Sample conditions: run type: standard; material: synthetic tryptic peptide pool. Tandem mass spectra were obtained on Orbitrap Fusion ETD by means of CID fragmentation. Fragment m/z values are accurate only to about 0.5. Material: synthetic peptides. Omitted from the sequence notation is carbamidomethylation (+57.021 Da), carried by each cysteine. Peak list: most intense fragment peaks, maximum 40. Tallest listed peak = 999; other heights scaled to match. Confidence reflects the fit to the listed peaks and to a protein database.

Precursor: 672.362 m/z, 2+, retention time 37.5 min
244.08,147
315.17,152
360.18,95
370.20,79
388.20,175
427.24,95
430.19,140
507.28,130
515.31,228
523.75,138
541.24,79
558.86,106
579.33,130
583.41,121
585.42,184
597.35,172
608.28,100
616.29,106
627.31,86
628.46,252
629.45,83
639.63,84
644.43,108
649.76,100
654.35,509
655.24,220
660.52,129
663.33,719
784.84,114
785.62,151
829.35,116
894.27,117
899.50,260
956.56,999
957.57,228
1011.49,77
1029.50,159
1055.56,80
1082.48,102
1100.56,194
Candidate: SSGGVGGDVLSLAPK
Confidence in the match: 99%
Mods: none
Fragment annotation: 244.08: y2; 315.17: y3; 360.18: a5; 370.20: b5-H2O; 388.20: b5; 427.24: b6-H2O; 515.31: y5; 585.42: y13++; 628.46: y6; 629.45: y6 isotope; 663.33: precursor-H2O++; 829.35: b10; 899.50: y9; 956.56: y10; 957.57: y10 isotope; 1011.49: b12-H2O; 1029.50: b12; 1055.56: y11; 1082.48: b13-H2O; 1100.56: b13